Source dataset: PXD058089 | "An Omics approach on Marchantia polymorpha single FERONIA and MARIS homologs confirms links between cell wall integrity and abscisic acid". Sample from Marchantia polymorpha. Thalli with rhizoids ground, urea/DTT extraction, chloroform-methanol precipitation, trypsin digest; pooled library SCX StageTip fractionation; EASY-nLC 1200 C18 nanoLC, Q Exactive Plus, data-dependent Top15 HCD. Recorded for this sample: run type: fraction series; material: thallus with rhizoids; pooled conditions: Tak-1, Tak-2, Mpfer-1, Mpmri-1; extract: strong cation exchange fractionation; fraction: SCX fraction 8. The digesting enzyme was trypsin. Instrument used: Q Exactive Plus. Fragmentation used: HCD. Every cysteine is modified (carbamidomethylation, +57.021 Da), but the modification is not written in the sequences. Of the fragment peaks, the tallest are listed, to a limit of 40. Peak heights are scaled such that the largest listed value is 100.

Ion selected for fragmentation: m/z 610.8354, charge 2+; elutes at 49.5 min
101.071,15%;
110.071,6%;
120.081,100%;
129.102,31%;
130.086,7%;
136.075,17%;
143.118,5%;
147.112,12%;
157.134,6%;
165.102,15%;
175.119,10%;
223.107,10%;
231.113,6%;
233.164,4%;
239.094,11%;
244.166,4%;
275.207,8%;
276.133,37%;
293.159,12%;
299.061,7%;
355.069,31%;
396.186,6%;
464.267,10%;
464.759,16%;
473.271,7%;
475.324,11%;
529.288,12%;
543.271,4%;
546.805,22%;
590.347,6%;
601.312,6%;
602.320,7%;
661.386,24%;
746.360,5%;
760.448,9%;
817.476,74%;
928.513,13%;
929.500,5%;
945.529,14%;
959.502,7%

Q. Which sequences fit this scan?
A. GAFQGVADSLKK (0.99)

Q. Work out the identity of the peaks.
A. imm F (120.081) | y8 (817.476) | b3 (276.133) | y1-H2O (129.102) | y6 (661.386) | y10²⁺ (546.805) | y9-NH3²⁺ (464.759) | a2 (101.071) | y9 (945.529) | y9-NH3 (928.513) | y1 (147.112) | y4 (475.324) | y9-H2O²⁺ (464.267) | y7 (760.448) | y2 (275.207) | y1-NH3 (130.086) | y9²⁺ (473.271) | parent-NH3²⁺ (602.320) | y5 (590.347)